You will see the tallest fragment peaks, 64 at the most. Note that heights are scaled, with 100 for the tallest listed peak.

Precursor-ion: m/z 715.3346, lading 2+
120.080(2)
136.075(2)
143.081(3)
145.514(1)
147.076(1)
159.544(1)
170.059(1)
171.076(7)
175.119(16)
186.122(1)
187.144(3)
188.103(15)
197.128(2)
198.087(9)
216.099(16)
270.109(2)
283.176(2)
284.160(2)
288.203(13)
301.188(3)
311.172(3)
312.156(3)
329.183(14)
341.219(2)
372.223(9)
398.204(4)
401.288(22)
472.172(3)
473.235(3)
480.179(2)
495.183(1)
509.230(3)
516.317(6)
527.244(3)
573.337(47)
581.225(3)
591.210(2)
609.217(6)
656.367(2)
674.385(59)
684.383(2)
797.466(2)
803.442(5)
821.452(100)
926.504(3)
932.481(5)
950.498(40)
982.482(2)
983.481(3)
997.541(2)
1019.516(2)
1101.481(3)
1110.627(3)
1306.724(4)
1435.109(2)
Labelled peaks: 175.119: y1 +R, 288.203: y2 +L, 401.288: y3 +I, 516.317: y4 +D, 573.337: y5 +G, 674.385: y6 +T, 821.452: y7 +F, 950.498: y8 +E, 1101.481: y9 +C[Trioxidation], 216.099: b2 +NT, 329.183: b3 +L, 480.179: b4 +C[Trioxidation], 609.217: b5 +E, 656.367: y6-H2O, 803.442: y7-H2O, 932.481: y8-H2O, 198.087: b2-H2O, 311.172: b3-H2O, 312.156: b3-NH3, 591.210: b5-H2O, 188.103: a2, 301.188: a3, 581.225: a5, 120.080: imm(F)
Best candidate: NTLC[Trioxidation]EFTGDILR
Certainty: fairly high, 90%
PTMs: trioxidation on C4
Molecular formula: C59H96N16O23S
Precursor neutral mass: 1428.655 Da

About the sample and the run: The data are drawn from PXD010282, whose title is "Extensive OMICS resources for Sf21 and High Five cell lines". Species listed for the study: Spodoptera frugiperda and Trichoplusia ni. Conditions of this sample: strain: High Five; material: cells; extract: tryptic peptides, high pH reversed-phase prefractionated; method: MaxQuant Andromeda peak list, HCD FTMS. Digestion: trypsin. The peak lists were processed by MaxQuant, which moves fragments of known charge to their 1+ m/z.